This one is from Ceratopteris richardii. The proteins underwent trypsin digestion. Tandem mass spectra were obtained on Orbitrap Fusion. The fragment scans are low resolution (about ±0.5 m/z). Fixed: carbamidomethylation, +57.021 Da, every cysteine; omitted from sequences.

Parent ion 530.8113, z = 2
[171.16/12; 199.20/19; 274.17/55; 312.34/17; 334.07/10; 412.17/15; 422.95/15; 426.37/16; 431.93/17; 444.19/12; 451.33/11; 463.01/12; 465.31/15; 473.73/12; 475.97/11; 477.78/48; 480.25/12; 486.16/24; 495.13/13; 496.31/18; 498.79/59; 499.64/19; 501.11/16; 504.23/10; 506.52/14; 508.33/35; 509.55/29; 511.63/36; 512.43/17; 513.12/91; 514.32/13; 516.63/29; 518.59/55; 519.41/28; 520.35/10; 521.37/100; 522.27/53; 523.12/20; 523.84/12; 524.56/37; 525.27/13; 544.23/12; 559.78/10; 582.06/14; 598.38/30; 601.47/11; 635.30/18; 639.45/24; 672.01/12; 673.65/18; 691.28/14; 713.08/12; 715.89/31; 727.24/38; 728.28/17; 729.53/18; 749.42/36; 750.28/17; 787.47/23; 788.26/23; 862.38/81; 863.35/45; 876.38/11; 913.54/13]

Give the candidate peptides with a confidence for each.
VVLNVFDVR, probability 98%

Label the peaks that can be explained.
274.17 -> y2 +VR; 635.30 -> y5 +VFD; 749.42 -> y6 +N; 862.38 -> y7 +L; 431.93 -> y7++; 199.20 -> b2 +VV; 312.34 -> b3 +L; 426.37 -> b4 +N; 525.27 -> b5 +V; 787.47 -> b7 +FD; 508.33 -> b5-NH3; 171.16 -> a2; 521.37 -> parent-H2O++; 750.28 -> y6 13C; 863.35 -> y7 13C

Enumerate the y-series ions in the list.
y2, y5, y6 and y7.

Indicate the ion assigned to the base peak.
The ion parent-H2O++ gives the peak at m/z 521.37; it corresponds to the whole peptide after loss of water.